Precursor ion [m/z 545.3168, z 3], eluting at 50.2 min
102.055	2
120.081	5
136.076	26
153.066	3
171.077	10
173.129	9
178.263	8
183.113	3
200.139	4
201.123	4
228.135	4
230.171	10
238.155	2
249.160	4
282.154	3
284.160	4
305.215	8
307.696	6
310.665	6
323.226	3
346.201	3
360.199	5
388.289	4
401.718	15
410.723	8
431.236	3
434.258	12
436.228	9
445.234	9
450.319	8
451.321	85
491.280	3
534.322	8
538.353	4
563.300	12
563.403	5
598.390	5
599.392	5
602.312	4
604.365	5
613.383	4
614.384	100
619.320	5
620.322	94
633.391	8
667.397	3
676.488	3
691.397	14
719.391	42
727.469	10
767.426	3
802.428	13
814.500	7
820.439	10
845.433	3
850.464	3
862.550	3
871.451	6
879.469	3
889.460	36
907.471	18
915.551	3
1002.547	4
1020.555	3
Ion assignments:
y1 +K[TMTpro]	451.321
y2 +Y	614.384
y2^2	307.696
y3 +L	727.469
y4 +S	814.500
y5 +T	915.551
b1 +[TMTpro]-E	434.258
b2 +E	563.300
b3 +G	620.322
b4 +V	719.391
b5 +T	820.439
b6 +S	907.471
b7 +L	1020.555
b3-H2O	602.312
b5-H2O	802.428
b6-H2O	889.460
b7-H2O	1002.547
a4	691.397
internal VT-CO	173.129
internal VT-H2O	183.113
internal VT	201.123
immonium E	102.055
immonium Y	136.076
cleaved tag	305.215
Leading candidate: [TMTpro]-EEGVTSLYK[TMTpro]
Assignment confidence: almost certain
Molecular formula: C61[13C]14H122N12[15N]4O23
Theoretical neutral mass: 1632.9220 Da
Organism: Mus musculus
Observed mass: 1632.929 Da
Order taken from the database: none

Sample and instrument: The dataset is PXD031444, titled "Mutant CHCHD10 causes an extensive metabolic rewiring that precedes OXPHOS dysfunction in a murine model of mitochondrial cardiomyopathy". Species sampled: Mus musculus. Experimental condition: material: heart. Digestion enzyme: trypsin. The spectra come from Orbitrap Fusion Lumos, and fragmentation was by HCD.